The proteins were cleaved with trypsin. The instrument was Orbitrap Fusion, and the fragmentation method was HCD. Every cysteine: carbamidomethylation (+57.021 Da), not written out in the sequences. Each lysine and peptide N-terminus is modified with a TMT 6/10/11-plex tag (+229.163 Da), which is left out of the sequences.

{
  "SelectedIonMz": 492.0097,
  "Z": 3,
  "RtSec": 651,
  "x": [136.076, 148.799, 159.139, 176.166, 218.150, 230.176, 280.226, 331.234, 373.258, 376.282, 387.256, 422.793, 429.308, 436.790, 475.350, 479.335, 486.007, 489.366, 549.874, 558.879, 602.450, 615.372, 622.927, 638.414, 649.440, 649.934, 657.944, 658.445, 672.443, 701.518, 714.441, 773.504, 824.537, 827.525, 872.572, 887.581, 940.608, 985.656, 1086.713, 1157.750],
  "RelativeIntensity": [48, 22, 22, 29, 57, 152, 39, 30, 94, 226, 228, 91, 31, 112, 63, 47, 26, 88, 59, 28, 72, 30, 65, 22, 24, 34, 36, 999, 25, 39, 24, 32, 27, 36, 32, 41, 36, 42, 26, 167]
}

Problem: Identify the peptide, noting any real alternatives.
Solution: KGEVLIK
How sure: 98%

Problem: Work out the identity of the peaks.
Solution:
387.256,b3(2+)
376.282,y1
436.790,b4(2+)
489.366,y2
602.450,y3
549.874,b6(2+)
985.656,b5
887.581,y6
701.518,y4
872.572,b4
773.504,b3
486.007,parent-18(3+)

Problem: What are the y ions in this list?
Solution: y1, y2, y3, y4 and y6.

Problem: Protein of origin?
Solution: S-(hydroxymethyl)glutathione dehydrogenase (frmA, Q8X5J4), residues 27 to 33.